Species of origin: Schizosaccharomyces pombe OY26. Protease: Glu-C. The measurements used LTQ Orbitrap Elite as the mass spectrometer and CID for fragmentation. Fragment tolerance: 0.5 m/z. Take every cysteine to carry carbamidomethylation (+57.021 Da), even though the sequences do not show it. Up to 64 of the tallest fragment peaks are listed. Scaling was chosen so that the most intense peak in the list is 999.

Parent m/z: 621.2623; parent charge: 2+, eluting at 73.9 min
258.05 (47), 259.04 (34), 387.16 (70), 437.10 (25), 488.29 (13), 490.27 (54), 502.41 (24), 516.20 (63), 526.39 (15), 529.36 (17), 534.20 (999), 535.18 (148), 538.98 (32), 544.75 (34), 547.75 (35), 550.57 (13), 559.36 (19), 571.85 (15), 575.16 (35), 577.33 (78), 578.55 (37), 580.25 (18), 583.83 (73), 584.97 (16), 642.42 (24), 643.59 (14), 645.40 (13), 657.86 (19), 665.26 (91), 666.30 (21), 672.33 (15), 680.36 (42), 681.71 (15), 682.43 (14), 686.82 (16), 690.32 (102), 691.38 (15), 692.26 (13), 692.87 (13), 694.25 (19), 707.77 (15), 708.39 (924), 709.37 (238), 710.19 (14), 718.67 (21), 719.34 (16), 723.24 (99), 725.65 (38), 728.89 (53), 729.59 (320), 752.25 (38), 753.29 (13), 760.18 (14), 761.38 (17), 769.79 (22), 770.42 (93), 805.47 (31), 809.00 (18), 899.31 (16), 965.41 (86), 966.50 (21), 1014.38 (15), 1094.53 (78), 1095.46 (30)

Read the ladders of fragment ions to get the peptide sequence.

The precursor is at m/z 621.2623, its charge is 2+, and its neutral mass is 1240.510 Da.

Take water plus a proton (19.018) as the start and read the y series from the C-terminus:
y? 437.10: +418.08 = a gap that this step does not resolve
y? 534.20: +97.10 = P
y? 665.26: +131.06 = M
y? 752.25: +86.99 = S
Step from the final y ion to the whole peptide (MH+): 489.27 = a gap that this step does not resolve

In the b series, reading runs from the N-terminus and begins at a proton (1.007):
b? 490.27: +489.26 = a gap that this step does not resolve
b? 577.33: +87.06 = S
b? 708.39: +131.06 = M
b? 805.47: +97.08 = P
b? 965.41: +159.94 = C(+57.02)
b? 1094.53: +129.12 = E
(MH+ - H2O) less the final b ion: 128.98 = E

Together the steps give {489.26}SMPCEE, with each open stretch written as its mass.

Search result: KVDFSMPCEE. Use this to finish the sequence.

489.26 Da is KVDF, whose residues add up to 489.259.
The peptide's calculated mass is 1240.510 Da.

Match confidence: near certain, 99%
Peak identities:
437.10  y3+
490.27  b4+
516.20  y4-H2O+
534.20  y4+
535.18  y4+ M+1
577.33  b5+
665.26  y5+
666.30  y5+ M+1
680.36  a6+
690.32  b6-H2O+
708.39  b6+
709.37  b6+ M+1
752.25  y6+
753.29  y6+ M+1
805.47  b7+
965.41  b8+
966.50  b8+ M+1
1094.53  b9+